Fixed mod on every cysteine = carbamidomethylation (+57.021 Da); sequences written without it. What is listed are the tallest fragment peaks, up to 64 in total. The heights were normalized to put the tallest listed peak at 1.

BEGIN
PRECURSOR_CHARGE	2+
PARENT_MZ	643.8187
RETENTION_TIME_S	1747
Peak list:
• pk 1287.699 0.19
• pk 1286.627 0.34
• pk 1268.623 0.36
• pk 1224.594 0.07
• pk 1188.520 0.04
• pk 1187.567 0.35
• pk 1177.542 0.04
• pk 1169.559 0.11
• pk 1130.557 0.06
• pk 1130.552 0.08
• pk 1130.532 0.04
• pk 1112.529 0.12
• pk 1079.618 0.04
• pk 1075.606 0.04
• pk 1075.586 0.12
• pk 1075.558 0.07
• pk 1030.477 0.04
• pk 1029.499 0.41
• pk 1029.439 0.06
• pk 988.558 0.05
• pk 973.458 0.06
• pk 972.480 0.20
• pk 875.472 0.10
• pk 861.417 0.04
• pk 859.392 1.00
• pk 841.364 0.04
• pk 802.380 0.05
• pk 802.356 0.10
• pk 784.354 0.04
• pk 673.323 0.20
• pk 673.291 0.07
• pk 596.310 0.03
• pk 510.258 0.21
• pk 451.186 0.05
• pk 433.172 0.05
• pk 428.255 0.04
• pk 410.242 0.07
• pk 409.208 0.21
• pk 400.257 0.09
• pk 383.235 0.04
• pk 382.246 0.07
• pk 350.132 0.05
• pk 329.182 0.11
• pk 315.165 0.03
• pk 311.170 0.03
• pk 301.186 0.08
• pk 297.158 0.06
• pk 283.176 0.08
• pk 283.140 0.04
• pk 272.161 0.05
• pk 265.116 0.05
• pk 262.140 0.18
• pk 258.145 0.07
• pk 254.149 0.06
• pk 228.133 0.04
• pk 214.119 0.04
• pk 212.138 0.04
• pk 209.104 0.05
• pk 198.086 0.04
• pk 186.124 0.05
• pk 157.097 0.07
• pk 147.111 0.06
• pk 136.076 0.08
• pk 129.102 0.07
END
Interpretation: VGTGLGEYTFDK
ID confidence: 0.99
Chemical formula: C58H87N13O20
Theoretical neutral mass: 1285.6190 Da
Mass error: +3.0 ppm
Matched intensity: 68%
Measured neutral mass: 1285.623 Da
Residues the ladder does not order: none
Annotation: 129.102 -> a2 | 136.076 -> imm. Y | 147.111 -> y1 | 157.097 -> b2 | 228.133 -> internal GLG | 254.149 -> internal TGL-H2O | 258.145 -> b3 | 262.140 -> y2 | 265.116 -> internal YT | 272.161 -> internal TGL | 297.158 -> b4-H2O | 315.165 -> b4 | 329.182 -> internal GTGL | 350.132 -> internal GEY | 400.257 -> a5 | 409.208 -> y3 | 410.242 -> b5-H2O | 428.255 -> b5 | 451.186 -> internal GEYT | 510.258 -> y4 | 596.310 -> b7-H2O | 673.323 -> y5 | 784.354 -> y6-H2O | 802.356 -> y6 | 841.364 -> y7-H2O | 859.392 -> y7 | 972.480 -> y8 | 1029.499 -> y9 | 1112.529 -> y10-H2O | 1130.532 -> y10 | 1169.559 -> y11-H2O | 1187.567 -> y11 | 1286.627 -> precursor

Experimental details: The sample under study is from Schistosoma haematobium. Sample details: strain: Egyptian strain. The proteins underwent trypsin digestion. The experiment used TripleTOF 5600 as its mass spectrometer.